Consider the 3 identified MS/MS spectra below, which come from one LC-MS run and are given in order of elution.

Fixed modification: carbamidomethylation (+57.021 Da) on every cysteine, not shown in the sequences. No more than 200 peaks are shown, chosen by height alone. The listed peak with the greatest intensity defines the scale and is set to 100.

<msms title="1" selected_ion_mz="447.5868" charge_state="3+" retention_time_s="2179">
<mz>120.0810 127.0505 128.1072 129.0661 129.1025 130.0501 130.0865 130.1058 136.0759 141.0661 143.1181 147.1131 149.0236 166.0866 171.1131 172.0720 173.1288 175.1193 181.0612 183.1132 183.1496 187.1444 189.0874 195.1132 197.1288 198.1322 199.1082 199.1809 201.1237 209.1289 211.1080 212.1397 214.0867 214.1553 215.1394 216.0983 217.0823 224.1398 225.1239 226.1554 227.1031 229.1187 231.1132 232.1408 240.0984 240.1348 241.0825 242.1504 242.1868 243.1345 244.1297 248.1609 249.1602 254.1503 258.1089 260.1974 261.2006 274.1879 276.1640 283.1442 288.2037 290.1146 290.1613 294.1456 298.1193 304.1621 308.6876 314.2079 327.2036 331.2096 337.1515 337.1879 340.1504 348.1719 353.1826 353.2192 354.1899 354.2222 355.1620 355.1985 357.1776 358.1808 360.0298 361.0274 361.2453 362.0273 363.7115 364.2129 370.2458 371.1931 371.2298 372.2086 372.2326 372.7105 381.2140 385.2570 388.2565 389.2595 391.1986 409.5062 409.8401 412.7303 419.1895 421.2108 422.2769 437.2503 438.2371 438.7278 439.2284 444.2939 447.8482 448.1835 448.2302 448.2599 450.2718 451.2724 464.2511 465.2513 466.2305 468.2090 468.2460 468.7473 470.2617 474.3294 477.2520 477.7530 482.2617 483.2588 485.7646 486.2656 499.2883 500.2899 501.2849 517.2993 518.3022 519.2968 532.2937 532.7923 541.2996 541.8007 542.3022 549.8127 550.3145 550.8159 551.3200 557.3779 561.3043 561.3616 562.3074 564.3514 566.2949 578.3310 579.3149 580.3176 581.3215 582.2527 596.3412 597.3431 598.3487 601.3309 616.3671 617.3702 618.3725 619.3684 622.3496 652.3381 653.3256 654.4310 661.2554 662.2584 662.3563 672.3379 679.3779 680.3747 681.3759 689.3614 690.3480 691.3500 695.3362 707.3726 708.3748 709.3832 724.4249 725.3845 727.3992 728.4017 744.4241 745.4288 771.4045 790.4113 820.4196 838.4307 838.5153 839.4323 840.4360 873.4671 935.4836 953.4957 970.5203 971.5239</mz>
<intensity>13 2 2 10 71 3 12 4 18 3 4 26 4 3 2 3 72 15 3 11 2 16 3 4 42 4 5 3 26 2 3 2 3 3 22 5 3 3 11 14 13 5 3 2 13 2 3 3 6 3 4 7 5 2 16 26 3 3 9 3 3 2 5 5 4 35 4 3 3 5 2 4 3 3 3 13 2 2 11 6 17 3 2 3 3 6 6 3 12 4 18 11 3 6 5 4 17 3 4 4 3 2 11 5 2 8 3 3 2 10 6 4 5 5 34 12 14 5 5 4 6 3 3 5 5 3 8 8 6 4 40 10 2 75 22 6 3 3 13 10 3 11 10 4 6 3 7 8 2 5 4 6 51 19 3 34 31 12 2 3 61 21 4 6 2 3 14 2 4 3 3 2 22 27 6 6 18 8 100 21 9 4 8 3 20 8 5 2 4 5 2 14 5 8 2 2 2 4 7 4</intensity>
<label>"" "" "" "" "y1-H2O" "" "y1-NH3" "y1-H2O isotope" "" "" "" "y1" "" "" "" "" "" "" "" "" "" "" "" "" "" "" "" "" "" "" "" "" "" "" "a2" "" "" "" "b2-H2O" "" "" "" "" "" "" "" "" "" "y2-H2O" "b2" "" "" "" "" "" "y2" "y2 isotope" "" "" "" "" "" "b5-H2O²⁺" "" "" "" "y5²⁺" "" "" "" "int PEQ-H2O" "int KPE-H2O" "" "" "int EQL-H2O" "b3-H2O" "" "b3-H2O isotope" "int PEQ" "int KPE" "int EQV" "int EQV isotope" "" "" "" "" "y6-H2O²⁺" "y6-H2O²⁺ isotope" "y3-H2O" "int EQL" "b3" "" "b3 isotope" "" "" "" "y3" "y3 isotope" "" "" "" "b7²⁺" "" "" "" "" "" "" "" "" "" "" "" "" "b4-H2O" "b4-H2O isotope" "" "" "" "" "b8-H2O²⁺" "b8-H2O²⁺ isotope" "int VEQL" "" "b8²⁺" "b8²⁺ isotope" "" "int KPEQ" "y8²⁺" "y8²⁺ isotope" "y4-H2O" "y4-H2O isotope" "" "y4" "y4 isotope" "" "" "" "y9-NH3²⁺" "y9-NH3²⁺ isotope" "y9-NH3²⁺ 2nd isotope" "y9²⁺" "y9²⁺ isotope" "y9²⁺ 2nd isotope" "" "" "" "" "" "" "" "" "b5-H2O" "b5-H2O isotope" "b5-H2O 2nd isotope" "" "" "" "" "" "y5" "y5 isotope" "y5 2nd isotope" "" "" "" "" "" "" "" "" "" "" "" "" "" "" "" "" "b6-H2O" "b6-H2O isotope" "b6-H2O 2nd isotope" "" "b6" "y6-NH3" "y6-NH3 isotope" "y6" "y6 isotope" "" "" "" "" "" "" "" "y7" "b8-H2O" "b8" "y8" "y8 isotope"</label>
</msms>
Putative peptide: ELKPEQVEQLK
Confidence in the match: 0.99
Close rivals: none close
Chemical formula: C59H101N15O20
Likely co-fragmented peptide: VM(ox)EKPSPLLVGR (3+), giving y1 (175.1193), y2 (232.1408), y3 (331.2096), y4 (444.2939), y5 (557.3779), y6 (654.4310), y8 (838.5153)

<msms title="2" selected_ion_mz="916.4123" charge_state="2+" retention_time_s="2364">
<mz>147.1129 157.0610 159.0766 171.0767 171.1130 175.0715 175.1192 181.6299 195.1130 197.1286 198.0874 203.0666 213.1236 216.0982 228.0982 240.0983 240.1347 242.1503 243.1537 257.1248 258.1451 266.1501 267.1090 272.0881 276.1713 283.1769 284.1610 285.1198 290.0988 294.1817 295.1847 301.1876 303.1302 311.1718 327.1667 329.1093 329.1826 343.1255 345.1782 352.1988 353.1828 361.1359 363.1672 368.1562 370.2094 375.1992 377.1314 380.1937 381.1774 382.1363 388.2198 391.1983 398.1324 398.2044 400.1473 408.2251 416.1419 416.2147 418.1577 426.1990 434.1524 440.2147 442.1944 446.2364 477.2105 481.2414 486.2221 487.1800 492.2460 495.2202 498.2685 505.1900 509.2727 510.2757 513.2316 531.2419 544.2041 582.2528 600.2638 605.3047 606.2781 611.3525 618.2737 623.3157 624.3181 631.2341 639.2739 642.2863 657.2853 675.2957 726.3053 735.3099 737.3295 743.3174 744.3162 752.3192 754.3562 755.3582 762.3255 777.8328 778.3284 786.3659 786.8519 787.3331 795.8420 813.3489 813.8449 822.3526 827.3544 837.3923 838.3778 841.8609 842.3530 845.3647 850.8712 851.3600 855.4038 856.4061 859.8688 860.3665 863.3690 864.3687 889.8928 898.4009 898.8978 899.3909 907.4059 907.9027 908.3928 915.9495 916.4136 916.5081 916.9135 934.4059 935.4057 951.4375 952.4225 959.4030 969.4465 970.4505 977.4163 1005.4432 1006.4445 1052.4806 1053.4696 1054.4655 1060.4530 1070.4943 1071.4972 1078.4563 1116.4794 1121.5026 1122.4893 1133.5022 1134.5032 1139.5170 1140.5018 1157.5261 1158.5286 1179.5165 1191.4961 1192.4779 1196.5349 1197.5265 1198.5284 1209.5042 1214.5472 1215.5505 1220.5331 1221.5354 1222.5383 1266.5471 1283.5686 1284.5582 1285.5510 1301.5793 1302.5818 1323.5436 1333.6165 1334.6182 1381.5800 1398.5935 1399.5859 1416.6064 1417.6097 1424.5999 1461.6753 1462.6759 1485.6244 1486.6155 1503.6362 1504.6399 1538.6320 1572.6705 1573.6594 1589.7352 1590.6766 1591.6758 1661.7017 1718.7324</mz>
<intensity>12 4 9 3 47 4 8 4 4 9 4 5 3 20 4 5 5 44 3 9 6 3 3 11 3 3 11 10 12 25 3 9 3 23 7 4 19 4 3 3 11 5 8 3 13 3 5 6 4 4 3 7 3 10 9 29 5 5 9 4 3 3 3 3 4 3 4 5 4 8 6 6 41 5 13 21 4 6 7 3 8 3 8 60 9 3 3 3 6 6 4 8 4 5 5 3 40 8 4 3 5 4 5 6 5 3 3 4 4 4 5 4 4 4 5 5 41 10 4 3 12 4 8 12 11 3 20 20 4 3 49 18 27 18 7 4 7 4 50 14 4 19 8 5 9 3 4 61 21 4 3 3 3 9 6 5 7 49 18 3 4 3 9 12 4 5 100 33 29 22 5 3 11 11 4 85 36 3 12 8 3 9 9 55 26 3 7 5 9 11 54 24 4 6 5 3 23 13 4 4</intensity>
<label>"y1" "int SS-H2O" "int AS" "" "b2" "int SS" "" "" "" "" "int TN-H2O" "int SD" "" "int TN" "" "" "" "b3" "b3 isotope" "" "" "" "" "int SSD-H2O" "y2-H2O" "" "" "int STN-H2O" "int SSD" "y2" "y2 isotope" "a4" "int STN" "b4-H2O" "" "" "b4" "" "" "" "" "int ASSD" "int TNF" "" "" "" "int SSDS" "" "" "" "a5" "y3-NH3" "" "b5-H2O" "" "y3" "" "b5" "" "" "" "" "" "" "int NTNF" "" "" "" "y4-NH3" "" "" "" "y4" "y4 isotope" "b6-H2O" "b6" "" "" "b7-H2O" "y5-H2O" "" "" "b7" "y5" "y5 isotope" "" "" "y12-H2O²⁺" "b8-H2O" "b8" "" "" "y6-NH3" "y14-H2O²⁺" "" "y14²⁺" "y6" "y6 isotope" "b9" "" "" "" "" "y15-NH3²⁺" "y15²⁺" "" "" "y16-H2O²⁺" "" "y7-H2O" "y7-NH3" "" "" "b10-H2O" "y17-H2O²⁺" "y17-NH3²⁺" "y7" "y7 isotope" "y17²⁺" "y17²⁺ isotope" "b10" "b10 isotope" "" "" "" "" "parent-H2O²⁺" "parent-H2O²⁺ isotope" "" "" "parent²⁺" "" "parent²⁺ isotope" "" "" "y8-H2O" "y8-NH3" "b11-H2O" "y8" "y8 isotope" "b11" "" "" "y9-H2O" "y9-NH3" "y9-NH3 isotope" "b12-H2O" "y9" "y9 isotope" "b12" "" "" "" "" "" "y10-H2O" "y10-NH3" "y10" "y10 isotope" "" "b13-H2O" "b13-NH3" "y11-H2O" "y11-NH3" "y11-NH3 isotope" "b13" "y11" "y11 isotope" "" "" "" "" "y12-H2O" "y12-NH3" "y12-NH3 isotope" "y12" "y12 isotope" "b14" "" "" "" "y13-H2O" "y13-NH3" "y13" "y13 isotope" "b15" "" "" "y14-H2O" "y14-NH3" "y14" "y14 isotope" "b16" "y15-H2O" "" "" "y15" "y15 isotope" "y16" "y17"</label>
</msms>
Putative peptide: LGASSDSGSTNTMNTNFK
Confidence in the match: 0.99
Close rivals: none close
Chemical formula: C73H118N22O31S

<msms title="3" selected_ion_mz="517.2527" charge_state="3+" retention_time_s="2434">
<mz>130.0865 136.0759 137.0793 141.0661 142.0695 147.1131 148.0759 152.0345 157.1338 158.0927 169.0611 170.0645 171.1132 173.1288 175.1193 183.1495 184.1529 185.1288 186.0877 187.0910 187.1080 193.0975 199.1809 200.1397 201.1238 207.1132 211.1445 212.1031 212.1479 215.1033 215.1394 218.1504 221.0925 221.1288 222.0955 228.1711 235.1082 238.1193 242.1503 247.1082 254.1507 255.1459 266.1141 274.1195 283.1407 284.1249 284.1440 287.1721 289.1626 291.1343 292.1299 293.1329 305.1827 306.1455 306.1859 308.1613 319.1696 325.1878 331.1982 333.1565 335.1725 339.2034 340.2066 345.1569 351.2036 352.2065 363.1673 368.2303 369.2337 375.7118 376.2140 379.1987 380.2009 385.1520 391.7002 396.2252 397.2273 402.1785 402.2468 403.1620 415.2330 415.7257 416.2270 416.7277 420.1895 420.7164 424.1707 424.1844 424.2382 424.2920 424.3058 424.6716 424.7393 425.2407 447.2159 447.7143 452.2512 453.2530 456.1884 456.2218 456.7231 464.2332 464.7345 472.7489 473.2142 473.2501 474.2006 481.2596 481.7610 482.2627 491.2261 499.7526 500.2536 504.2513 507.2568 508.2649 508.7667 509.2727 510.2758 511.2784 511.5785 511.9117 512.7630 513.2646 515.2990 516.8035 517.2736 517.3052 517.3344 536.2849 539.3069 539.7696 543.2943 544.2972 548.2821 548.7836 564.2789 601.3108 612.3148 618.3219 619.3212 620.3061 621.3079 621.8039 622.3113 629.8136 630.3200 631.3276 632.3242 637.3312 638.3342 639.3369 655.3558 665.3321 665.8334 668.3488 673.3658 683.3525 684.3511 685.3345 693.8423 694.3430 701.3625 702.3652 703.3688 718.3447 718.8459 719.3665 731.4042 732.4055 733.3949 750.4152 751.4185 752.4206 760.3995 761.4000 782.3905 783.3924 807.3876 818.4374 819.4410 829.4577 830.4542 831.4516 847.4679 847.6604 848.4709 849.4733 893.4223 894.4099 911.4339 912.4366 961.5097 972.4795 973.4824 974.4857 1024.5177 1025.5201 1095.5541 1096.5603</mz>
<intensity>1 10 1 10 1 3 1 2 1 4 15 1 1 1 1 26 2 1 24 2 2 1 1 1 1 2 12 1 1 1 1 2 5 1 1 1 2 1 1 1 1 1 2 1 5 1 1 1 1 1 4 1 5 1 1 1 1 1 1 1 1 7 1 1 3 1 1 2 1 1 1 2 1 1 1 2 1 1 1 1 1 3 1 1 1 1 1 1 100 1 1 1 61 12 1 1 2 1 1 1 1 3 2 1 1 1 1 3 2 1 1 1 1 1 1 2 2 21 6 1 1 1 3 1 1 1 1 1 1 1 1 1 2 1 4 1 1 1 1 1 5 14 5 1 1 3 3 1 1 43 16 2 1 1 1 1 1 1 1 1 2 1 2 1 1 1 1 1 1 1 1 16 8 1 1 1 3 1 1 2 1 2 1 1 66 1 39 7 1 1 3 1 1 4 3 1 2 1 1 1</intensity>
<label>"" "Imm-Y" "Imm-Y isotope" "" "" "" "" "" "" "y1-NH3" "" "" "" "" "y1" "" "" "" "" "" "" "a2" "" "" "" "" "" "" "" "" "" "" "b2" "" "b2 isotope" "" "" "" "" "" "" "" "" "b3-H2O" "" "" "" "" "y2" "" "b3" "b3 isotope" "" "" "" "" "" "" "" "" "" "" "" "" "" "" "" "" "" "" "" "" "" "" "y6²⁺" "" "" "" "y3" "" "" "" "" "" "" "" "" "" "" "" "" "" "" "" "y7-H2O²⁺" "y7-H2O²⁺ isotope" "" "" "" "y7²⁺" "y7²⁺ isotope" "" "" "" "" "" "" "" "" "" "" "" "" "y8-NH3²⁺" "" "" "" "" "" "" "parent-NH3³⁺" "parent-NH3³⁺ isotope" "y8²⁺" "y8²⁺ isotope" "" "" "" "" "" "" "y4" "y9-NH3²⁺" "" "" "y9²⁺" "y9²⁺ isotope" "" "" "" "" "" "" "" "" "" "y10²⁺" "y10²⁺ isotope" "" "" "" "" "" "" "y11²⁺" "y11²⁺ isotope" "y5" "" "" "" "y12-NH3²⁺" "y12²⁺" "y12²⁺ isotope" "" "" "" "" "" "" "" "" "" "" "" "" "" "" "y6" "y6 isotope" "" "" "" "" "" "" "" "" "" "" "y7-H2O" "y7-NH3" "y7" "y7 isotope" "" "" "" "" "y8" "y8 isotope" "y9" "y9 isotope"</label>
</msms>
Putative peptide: YGAYALENEHLNR
Confidence in the match: 0.90
Close rivals: none close
Chemical formula: C68H100N20O22
Likely co-fragmented peptide: ANPIQGFSAK (2+), giving y1 (147.1131), b2 (186.0877), y2 (218.1504), b3 (283.1407), y3 (305.1827), b4 (396.2252), y4 (452.2512), y5 (509.2727), y6 (637.3312), y7 (750.4152), y8 (847.4679), y9 (961.5097)

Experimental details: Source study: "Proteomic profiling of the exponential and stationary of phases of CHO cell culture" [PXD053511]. The sample material stems from Cricetulus griseus. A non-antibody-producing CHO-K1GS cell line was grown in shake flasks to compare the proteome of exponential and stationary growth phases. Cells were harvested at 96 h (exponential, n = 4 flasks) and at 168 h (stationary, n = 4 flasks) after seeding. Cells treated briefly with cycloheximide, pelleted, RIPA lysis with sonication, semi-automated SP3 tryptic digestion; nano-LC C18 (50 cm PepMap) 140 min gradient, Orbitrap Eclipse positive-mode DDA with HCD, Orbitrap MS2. Sample conditions: strain: CHO-K1GS (non-antibody producing); material: cell pellet; medium: CD FortiCHO with 4 mM L-glutamine; treatment: cycloheximide before harvest; dose: 100 µg/ml for 5 min; time: 96 h (exponential phase). Cleaved with trypsin. MS2 spectra: HCD, acquired on Orbitrap Eclipse.